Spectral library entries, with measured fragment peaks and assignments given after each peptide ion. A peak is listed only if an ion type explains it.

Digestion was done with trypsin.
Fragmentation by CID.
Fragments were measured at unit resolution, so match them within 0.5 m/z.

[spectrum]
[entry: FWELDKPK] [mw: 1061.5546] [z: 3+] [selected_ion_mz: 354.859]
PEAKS
600.40 914 [y5]
488.40 163 [y4 iso1]
487.35 727 [y4]
464.27 150 [b3 iso1]
463.27 491 [b3]
458.49 9999 [y7++]
373.45 150 [y3 iso1]
372.40 501 [y3]
226.20 1098 [y2-H2O]
159.13 241 [Imm-W]
147.18 262 [y1]
129.13 563 [y1-H2O]
120.15 1992 [Imm-F]
Confidence in the match: secure, 99%

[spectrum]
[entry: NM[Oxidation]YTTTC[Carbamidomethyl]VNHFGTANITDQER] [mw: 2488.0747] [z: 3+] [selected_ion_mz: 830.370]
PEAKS
1251.68 658 [y11]
1114.75 9999 [y19++]
1105.78 1753 [y19-H2O++]
1104.65 885 [y10]
1047.44 425 [y9]
1033.23 5219 [y18++]
982.71 4172 [y17++]
932.21 2284 [y16++]
881.56 3867 [y15++]
875.45 1054 [y7]
858.44 382 [y7-NH3]
752.19 1155 [y13++]
649.28 461 [y5 iso1]
648.27 1313 [y5]
609.31 506 [b5-H2O]
547.19 417 [y4]
425.33 433 [b3]
Confidence in the match: probable, 90%

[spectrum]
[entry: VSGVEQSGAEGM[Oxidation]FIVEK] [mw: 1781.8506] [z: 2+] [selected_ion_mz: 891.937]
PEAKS
1508.72 1000 [b15 iso1]
1507.81 1361 [b15]
1441.72 1478 [y13 iso1]
1440.69 2359 [y13]
1409.63 2077 [b14 iso1]
1408.54 2210 [b14]
1312.65 1763 [y12 iso1]
1311.63 2946 [y12]
1295.61 1638 [b13]
1294.64 1476 [y12-NH3]
1184.59 4213 [y11 iso1]
1183.59 7768 [y11]
1097.55 3689 [y10 iso1]
1096.57 9999 [y10]
1040.48 1161 [y9 iso1]
1039.49 3794 [y9]
969.47 2452 [y8 iso1]
968.50 5512 [y8]
944.43 1925 [b10]
687.34 948 [b7]
669.29 978 [b7-H2O]
647.42 4470 [y12-H2O++]
635.36 1510 [y5]
600.35 1114 [b6]
488.21 1556 [y4]
472.35 911 [b5]
Confidence in the match: probable, 90%

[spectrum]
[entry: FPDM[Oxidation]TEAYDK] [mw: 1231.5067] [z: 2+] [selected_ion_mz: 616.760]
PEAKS
1087.46 1479 [b9 iso1]
1086.45 3284 [b9]
1085.49 1829 [y9]
989.49 7400 [y8 iso1]
988.47 9999 [y8]
971.42 1103 [b8]
874.37 1643 [y7 iso1]
873.43 2983 [y7]
790.32 1013 [b7-H2O]
737.38 1122 [b6]
727.40 1863 [y6 iso1]
726.32 5470 [y6]
625.28 1842 [y5]
543.28 9701 [y9++]
437.44 1569 [y7++]
425.28 2921 [y3]
360.26 3302 [b3]
262.19 2195 [y2]
245.14 989 [b2]
217.18 1073 [a2]
Confidence in the match: secure, 99%

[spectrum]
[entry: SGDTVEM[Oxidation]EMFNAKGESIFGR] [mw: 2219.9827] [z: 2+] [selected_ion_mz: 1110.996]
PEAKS
1843.96 760 [y16-NH3]
1825.93 850 [b17-H2O iso1]
1824.74 1340 [b17-H2O]
1762.93 2795 [y15 iso1]
1762.04 2231 [y15]
1643.74 1047 [b15 iso1]
1642.67 1601 [b15]
1633.77 1092 [y14 iso1]
1632.82 2138 [y14]
1486.81 1610 [y13 iso1]
1485.76 2228 [y13]
1457.73 1135 [b13 iso1]
1456.56 2026 [b13]
1440.66 655 [b13-NH3 iso1]
1439.59 1227 [b13-NH3]
1357.70 3281 [y12 iso1]
1356.67 4113 [y12]
1329.65 1654 [b12 iso1]
1328.62 2666 [b12]
1311.59 773 [b12-NH3]
1258.67 1019 [b11 iso1]
1257.56 1505 [b11]
1241.50 876 [b11-NH3 iso1]
1240.53 897 [b11-NH3]
1226.73 3711 [y11 iso1]
1225.71 7509 [y11]
1208.72 759 [y11-NH3]
1143.58 1273 [b10]
1125.43 848 [b10-H2O]
965.55 2890 [y9 iso1]
964.56 7197 [y9]
894.52 3008 [y8 iso1]
893.52 6039 [y8]
877.45 662 [y8-NH3 iso1]
876.49 2403 [y8-NH3]
865.48 1079 [b8]
847.46 1193 [b8-H2O]
766.48 3134 [y7 iso1]
765.48 9999 [y7]
708.45 1017 [y6]
580.37 1433 [y5 iso1]
579.36 4177 [y5]
492.44 1069 [y4]
380.25 667 [y3 iso1]
379.39 1897 [y3]
Confidence in the match: secure, 99%